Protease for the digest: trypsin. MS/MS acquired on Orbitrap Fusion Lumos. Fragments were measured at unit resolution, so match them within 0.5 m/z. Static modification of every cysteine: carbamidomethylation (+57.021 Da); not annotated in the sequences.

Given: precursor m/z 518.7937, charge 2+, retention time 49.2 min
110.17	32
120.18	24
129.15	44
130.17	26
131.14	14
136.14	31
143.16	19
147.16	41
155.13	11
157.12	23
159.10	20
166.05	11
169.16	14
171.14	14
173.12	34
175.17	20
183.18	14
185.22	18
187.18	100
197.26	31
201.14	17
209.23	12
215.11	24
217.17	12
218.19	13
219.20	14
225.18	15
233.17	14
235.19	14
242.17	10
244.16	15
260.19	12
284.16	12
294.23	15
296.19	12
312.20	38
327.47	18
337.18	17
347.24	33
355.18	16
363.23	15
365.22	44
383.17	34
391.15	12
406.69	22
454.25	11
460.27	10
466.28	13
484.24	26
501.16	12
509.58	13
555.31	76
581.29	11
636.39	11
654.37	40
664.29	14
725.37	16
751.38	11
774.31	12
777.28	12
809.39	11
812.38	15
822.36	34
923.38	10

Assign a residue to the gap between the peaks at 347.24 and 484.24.
The gap is 137.00, which matches histidine (H), residue mass 137.06.

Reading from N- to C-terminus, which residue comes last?
Lysine, i.e. K.

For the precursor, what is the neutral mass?
1035.573 Da; that is (m/z − 1.00728) times 2.

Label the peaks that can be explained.
y1: 147.16
y2: 260.19
y3: 347.24
y4: 484.24
y5: 555.31
y6: 654.37
y7: 725.37
y7 2+: 363.23
y8: 812.38
y8 2+: 406.69
b2: 225.18
b3: 312.20
b4: 383.17
b8: 777.28
y1-H2O: 129.15
y2-H2O: 242.17
y4-H2O: 466.28
y6-H2O: 636.39
b3-H2O: 294.23
b4-H2O: 365.22
a2: 197.26
a3: 284.16
a4: 355.18
a5 or y9-H2O 2+: 454.25
immonium H: 110.17

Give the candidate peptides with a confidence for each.
[Gln->pyro-Glu]-QLSAVAHSLK - 99%

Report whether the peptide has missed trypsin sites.
Zero.

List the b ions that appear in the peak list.
b2, b3, b4 and b8.

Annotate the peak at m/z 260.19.
The ion at m/z 260.19 is y2, corresponding to the last 2 residues (LK), charge 1+.

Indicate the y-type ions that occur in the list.
y1, y2, y3, y4, y5, y6, y7 and y8.